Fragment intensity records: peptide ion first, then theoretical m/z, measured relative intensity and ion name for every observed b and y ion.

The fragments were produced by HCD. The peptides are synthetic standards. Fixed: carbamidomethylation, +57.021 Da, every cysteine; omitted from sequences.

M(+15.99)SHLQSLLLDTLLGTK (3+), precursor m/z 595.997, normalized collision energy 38
147.113 (22) <y1>
243.112 (5) <b4(2+)>
248.160 (19) <y2>
305.182 (79) <y3>
307.142 (6) <b5(2+)>
350.658 (10) <b6(2+)>
372.134 (29) <b3>
407.200 (3) <b7(2+)>
418.266 (66) <y4>
485.218 (33) <b4>
531.350 (23) <y5>
613.276 (43) <b5>
632.398 (50) <y6>
700.308 (83) <b6>
747.425 (100) <y7>
813.392 (55) <b7>
860.509 (75) <y8>
926.476 (26) <b8>
973.593 (23) <y9>

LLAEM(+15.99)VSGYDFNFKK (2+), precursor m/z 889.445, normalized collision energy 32
147.113 (8) <y1>
227.175 (47) <b2>
275.208 (15) <y2>
298.213 (19) <b3>
422.276 (9) <y3>
427.255 (11) <b4>
536.319 (12) <y4>
574.291 (9) <b5>
673.359 (6) <b6>
676.321 (7) <y11(2+)>
683.388 (27) <y5>
776.361 (9) <y13(2+)>
798.414 (19) <y6>
961.478 (7) <y7>
1018.499 (40) <y8>
1105.531 (100) <y9>
1204.600 (40) <y10>
1351.635 (20) <y11>
1551.715 (9) <y13>

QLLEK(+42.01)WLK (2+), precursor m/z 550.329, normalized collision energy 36
147.113 (71) <y1>
242.150 (18) <b2>
260.197 (46) <y2>
355.234 (6) <b3>
429.758 (9) <y6(2+)>
446.276 (62) <y3>
484.277 (5) <b4>
616.382 (79) <y4>
654.382 (2) <b5>
745.424 (97) <y5>
858.508 (100) <y6>
953.545 (3) <b7>
971.592 (10) <y7>